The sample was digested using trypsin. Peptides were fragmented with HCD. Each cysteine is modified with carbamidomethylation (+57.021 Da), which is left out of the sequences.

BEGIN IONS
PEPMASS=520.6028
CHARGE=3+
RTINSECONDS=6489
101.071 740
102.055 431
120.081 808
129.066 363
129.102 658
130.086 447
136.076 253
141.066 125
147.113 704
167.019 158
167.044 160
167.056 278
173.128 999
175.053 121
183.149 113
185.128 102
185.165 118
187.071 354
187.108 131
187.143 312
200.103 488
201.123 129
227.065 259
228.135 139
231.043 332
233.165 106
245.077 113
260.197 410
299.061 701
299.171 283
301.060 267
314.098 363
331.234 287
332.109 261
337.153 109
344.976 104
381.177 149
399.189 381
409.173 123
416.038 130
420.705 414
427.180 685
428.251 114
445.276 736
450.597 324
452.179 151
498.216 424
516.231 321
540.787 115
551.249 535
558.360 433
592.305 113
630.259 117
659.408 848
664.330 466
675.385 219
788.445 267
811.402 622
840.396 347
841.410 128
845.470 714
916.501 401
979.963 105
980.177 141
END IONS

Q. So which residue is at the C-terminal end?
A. Lysine, symbol K.

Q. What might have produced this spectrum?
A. EDSLAQAGETINALK (0.99)

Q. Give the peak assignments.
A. 147.113 is y1 | 260.197 is y2 | 331.234 is y3 | 445.276 is y4 | 558.360 is y5 | 659.408 is y6 | 788.445 is y7 | 845.470 is y8 | 916.501 is y9 | 245.077 is b2 | 332.109 is b3 | 516.231 is b5 | 129.102 is y1-18 | 130.086 is y1-17 | 428.251 is y4-17 | 227.065 is b2-18 | 314.098 is b3-18 | 427.180 is b4-18 | 498.216 is b5-18 | 102.055 is a1 | 299.171 is int(INA) | 101.071 is Imm-Q

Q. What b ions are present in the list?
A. b2, b3 and b5.

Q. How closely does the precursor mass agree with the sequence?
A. The error is +1.7 ppm relative to the theoretical m/z of 520.6019.

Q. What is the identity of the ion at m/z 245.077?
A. Identity of m/z 245.077: b2 - the first 2 residues (ED), charge 1+.